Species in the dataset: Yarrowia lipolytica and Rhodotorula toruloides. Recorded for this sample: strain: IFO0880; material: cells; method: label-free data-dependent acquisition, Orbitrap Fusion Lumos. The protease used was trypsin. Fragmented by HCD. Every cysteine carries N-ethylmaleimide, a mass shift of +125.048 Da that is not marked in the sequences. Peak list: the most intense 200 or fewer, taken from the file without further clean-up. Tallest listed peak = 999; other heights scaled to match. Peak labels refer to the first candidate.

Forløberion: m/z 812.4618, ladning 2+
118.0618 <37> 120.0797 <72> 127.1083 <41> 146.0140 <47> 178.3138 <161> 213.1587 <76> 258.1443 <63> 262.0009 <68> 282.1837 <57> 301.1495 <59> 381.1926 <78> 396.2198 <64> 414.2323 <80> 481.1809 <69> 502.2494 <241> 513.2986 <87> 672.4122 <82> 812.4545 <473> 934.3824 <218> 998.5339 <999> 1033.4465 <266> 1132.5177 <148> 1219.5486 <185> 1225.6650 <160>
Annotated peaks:
213.1587,b2
282.1837,b3-H2O
301.1495,int SVN
414.2323,int LSVN
513.2986,b5
672.4122,y7
812.4545,precursor 2+
998.5339,y11
1225.6650,y13
Proposed sequence: VLSVNIPGGDGAGALRK (confidence 0.90)
PTMs: none; Formula: C70H122N22O22; Calculated monoisotopic mass: 1622.9104 Da; Precursor mass error: -0.8 ppm; Matched intensity: 54%; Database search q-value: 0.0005; Specificity: one end was not made by the enzyme; Residues whose order the peaks leave open: V1-L2, S3-V4, P7-D10, G11-K17